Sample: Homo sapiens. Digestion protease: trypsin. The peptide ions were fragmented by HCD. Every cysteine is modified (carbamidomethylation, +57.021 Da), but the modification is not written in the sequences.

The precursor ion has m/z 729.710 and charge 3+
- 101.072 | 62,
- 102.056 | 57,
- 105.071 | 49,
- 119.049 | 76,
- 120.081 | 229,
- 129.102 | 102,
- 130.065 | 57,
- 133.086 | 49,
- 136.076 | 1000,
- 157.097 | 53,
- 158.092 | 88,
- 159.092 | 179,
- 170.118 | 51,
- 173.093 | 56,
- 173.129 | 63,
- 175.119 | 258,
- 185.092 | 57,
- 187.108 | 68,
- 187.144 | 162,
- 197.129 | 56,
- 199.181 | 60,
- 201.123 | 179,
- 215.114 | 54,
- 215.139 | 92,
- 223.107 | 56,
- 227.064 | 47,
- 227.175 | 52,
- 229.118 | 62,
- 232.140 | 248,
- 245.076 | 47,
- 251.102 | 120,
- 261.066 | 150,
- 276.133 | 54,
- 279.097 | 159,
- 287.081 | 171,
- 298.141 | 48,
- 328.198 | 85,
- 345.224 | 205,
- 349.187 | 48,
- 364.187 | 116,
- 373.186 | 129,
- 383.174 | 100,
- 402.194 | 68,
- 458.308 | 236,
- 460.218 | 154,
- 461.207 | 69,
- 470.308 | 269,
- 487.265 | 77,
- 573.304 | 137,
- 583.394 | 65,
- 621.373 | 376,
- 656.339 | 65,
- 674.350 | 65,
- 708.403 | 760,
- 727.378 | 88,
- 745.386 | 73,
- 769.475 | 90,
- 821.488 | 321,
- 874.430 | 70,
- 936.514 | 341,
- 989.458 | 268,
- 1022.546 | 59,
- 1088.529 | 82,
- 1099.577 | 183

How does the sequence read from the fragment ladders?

With m/z 729.710 and charge 3+, the precursor has a neutral mass of 2186.108 Da.

y ladder from the C-terminus, baseline water + proton = 19.018:
y1 175.119: +156.101 = R
y2 232.140: +57.021 = G
y3 345.224: +113.084 = L/I
y4 458.308: +113.084 = L/I
y5 621.373: +163.065 = Y
y6 708.403: +87.030 = S
y7 821.488: +113.085 = L/I
y8 936.514: +115.026 = D
y9 1099.577: +163.063 = Y
Whole peptide (MH+) minus the last y ion: 1087.54 = a gap (residues unknown)

With a proton (1.007) as the starting point, the b ladder from the N-terminus reads:
b2 185.092: +184.085 = a gap that could be P + S
b4 460.218: +275.126 = a gap that could be F + Q, or K + M(+15.99)
b5 573.304: +113.086 = L/I
b6 674.350: +101.046 = T
b7 745.386: +71.036 = A
b8 874.430: +129.044 = E
b9 989.458: +115.028 = D
b10 1088.529: +99.071 = V

Together the steps give {184.085}{275.126}LTAEDVYDLSYLLGR, with each open stretch written as its mass. Mass does not tell L from I, so L stands for either.

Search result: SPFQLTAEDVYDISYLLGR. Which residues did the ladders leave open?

SP weighs 184.085, for the gap of 184.085.
FQ weighs 275.127, for the gap of 275.126.
Calculated mass 2186.090 Da; observed 2186.108 Da.

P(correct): 90%
Fragment ions: 175.119 y1; 232.140 y2; 345.224 y3; 458.308 y4; 621.373 y5; 708.403 y6; 821.488 y7; 936.514 y8; 1099.577 y9; 185.092 b2; 460.218 b4; 573.304 b5; 674.350 b6; 745.386 b7; 874.430 b8; 989.458 b9; 1088.529 b10; 158.092 y1-NH3; 215.114 y2-NH3; 328.198 y3-NH3; 656.339 b6-H2O; 727.378 b7-H2O; 157.097 a2; 173.093 TA internal; 173.129 IS-CO internal; 187.144 LT-CO internal; 197.129 LT-H2O internal; 199.181 LL-CO internal; 201.123 IS internal; 215.139 LT internal; 223.107 SY-CO internal; 227.064 ED-H2O internal; 227.175 LL internal; 229.118 DI internal; 245.076 ED internal; 251.102 SY internal; 276.133 FQ internal; 279.097 YD internal; 364.187 ISY internal; 373.186 PFQ internal; 101.072 immonium Q; 102.056 immonium E; 120.081 immonium F; 136.076 immonium Y